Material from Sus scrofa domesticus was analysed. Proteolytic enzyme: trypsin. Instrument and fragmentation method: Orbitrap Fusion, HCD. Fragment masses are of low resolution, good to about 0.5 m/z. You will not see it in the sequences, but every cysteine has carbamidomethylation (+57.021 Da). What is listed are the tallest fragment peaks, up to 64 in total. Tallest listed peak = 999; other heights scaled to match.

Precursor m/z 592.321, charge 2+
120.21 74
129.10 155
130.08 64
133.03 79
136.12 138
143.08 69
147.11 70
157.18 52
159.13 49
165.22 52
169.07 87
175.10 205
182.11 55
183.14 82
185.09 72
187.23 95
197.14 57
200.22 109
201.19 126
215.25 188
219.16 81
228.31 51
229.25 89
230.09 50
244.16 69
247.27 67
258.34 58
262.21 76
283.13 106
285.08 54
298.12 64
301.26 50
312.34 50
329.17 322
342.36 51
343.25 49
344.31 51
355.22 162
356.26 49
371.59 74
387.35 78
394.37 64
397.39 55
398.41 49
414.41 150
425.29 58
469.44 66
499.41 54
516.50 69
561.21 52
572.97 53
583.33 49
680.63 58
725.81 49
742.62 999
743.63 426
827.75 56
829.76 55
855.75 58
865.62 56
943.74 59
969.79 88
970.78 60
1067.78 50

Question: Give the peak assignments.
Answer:
* 175.10 = y1
* 387.35 = y3
* 516.50 = y4
* 742.62 = y6
* 969.79 = y8
* 215.25 = b2
* 329.17 = b3
* 157.18 = y1-H2O
* 499.41 = y4-NH3
* 197.14 = b2-H2O
* 312.34 = b3-NH3
* 425.29 = b4-NH3
* 187.23 = a2
* 301.26 = a3
* 414.41 = a4
* 743.63 = y6 M+1
* 970.78 = y8 M+1

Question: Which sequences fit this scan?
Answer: {"VDNLPEELVR": "99%"}

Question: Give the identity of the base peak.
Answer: The ion observed at m/z 742.62 is y6. It represents the last 6 residues (PEELVR), charge 1+.

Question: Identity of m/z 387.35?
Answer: m/z 387.35, ion y3, the last 3 residues (LVR), charge 1+.

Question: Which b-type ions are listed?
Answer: b2 and b3.

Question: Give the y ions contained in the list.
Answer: y1, y3, y4, y6 and y8.